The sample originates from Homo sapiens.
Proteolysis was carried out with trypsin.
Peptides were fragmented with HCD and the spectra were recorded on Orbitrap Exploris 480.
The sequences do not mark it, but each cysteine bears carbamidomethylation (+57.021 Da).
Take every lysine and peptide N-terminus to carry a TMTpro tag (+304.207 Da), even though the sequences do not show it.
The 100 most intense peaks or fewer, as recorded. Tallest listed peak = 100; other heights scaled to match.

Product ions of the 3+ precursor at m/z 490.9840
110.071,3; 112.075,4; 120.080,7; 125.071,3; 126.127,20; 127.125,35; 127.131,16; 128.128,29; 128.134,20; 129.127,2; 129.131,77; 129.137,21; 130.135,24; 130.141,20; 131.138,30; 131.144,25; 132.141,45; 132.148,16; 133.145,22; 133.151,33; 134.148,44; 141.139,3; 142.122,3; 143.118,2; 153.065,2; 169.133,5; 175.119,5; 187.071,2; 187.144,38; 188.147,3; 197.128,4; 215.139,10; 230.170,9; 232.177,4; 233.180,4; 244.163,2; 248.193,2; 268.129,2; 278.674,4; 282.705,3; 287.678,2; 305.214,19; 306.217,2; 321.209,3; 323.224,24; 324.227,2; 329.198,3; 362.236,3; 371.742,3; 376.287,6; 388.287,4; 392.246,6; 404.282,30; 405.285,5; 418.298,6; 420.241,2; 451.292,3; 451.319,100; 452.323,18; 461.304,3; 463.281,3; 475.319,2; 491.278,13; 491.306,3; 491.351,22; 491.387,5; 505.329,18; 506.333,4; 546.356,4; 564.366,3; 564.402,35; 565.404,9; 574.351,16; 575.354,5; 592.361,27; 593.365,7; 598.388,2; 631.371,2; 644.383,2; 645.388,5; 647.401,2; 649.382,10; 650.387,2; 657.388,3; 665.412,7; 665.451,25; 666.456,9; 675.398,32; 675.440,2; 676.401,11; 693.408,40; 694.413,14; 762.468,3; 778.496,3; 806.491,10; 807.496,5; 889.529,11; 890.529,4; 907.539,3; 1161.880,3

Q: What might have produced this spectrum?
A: VTSTLTIK [99%]

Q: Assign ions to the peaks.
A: tag reporter 126.127 | tag reporter 127.125 | tag reporter 127.131 | tag reporter 128.128 | tag reporter 128.134 | tag reporter 129.127 | tag reporter 129.131 | tag reporter 129.137 | tag reporter 130.135 | tag reporter 130.141 | tag reporter 131.138 | tag reporter 131.144 | tag reporter 132.141 | tag reporter 132.148 | tag reporter 133.145 | tag reporter 133.151 | tag reporter 134.148 | internal TL-CO 187.144 | internal TL-CO 13C 188.147 | internal TL-H2O 197.128 | internal TL 215.139 | y2++ 282.705 | intact tag 305.214 | intact tag 13C 306.217 | a1 376.287 | b1 404.282 | b1 13C 405.285 | y1 451.319 | y1 13C 452.323 | b2 505.329 | b2 13C 506.333 | a3 564.366 | y2 564.402 | y2 13C 565.404 | b3-H2O 574.351 | b3-H2O 13C 575.354 | b3 592.361 | b3 13C 593.365 | a4 665.412 | y3 665.451 | y3 13C 666.456 | b4-H2O 675.398 | b4-H2O 13C 676.401 | b4 693.408 | b4 13C 694.413 | a5 778.496 | b5 806.491 | b5 13C 807.496 | b6-H2O 889.529 | b6-H2O 13C 890.529 | b6 907.539

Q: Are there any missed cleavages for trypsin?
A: None present.

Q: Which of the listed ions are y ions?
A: y1, y2 and y3.

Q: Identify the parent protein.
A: Immunoglobulin heavy constant mu (IGHM, P01871), residues 178 to 185 (not unique: other genes encoding it, 1).

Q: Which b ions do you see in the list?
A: b1, b2, b3, b4, b5 and b6.